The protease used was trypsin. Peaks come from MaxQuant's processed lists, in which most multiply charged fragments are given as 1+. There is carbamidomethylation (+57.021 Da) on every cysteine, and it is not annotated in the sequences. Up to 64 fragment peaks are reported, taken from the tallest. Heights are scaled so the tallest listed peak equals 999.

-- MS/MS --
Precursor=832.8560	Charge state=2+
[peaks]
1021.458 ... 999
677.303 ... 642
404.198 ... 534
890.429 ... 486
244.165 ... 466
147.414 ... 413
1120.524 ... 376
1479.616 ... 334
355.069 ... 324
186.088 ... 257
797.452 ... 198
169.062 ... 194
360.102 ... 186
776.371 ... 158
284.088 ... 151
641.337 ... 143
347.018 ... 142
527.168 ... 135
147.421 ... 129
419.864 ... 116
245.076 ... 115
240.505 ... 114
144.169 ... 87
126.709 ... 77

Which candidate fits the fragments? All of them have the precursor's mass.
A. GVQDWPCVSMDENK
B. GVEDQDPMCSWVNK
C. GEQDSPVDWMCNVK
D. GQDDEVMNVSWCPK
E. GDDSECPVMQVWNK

GQDDEVMNVSWCPK, labeled D. Matched b and y ions per candidate: 0 for A, 1 for B, 0 for C, 9 for D and 0 for E.

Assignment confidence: near certain
Peak identities: y8 = 1021.458 | y5 = 677.303 | y3 = 404.198 | y7 = 890.429 | y2 = 244.165 | y9 = 1120.524 | y12 = 1479.616 | b2 = 186.088 | b2-17 = 169.062 | int. DDE = 360.102 | y6 = 776.371 | b3-17 = 284.088 | b5-18 = 527.168 | int. DE = 245.076